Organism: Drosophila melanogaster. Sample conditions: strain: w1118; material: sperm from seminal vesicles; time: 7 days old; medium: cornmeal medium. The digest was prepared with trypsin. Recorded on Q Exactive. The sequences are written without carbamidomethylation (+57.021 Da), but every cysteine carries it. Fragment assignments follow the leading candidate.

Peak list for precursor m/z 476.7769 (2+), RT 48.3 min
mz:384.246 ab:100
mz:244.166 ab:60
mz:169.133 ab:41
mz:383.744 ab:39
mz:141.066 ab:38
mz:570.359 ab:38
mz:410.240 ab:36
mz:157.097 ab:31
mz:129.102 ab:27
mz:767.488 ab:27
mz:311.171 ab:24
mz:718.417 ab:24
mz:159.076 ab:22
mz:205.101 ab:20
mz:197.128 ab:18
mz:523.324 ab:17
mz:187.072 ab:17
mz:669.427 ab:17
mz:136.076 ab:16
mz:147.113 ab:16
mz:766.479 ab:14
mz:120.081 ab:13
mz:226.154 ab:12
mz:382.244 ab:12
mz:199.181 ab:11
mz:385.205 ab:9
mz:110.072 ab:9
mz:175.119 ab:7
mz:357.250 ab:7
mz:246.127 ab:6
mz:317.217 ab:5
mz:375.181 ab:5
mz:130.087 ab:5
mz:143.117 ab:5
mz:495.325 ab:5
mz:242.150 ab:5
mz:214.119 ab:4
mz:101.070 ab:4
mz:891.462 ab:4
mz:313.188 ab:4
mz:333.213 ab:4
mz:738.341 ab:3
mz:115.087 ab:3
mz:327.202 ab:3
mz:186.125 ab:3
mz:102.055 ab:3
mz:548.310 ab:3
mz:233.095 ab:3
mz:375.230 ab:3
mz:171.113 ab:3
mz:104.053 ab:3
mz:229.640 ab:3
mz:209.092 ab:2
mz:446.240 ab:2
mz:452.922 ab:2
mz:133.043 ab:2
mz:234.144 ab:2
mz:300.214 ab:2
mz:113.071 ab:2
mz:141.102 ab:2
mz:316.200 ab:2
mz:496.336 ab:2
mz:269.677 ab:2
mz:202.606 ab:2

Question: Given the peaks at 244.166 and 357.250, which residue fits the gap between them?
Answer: The gap is 113.084, which matches leucine or isoleucine (L/I), residue mass 113.084.

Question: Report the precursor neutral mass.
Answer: Subtract 1.00728 from the m/z and multiply the result by 2: 951.539 Da.

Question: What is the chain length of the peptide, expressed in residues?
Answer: 9 amino acid residues.

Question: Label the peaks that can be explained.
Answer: 129.102 [y1-H2O]; 130.087 [y1-NH3]; 147.113 [y1]; 159.076 [a2]; 187.072 [b2]; 226.154 [y2-H2O]; 244.166 [y2]; 311.171 [PVN internal]; 313.188 [VNV internal]; 327.202 [NVL internal]; 357.250 [y3]; 375.230 [y7-NH3++]; 383.744 [y7++]; 410.240 [PVNV internal]; 523.324 [PVNVL internal]; 570.359 [y5]; 669.427 [y6]; 766.479 [y7]

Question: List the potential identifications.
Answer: ADPVNVLPK, 0.99

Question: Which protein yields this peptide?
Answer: IP13250p (CG7755, Q4V533), residues 48 to 56 (other genes whose proteins hold it: 1).

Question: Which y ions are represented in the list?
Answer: y1, y2, y3, y5, y6 and y7.